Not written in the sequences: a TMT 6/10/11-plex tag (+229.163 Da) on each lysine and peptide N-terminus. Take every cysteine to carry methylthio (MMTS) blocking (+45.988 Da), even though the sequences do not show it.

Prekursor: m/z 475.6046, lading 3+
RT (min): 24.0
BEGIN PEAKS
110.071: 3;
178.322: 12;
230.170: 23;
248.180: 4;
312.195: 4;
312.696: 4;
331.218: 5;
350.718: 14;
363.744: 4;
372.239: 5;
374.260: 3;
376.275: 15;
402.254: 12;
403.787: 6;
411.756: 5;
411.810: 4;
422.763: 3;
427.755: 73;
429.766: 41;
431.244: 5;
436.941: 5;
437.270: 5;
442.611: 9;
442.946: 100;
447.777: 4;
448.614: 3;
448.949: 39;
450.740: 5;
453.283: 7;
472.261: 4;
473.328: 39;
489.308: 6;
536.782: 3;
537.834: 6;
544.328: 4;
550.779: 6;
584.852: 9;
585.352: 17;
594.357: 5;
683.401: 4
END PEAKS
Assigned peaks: 376.275 y1, 473.328 y2, 431.244 b2, 544.328 b3, 350.718 b4++, 683.401 b4-NH3, 427.755 b6-H3PO4++, 442.946 precursor-H3PO4+++, 230.170 intact tag
Peptide: NSLRAT[+79.9663]PK 98%
Calculated monoisotopic mass: 1423.7954 Da
Mass error: -2.4 ppm
Matched intensity: 53%
Protein's organism: Mus musculus

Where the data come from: Taxon: Mus musculus. Sample conditions: strain: C57BL/6J; material: quadriceps muscle; extract: TiO2 phosphopeptide enrichment (acetyl-lysine flow-through); sex: female; mixed groups: young, aged, aged + Corylin, pooled reference. Cleaved with trypsin. Recorded on Orbitrap Fusion Lumos.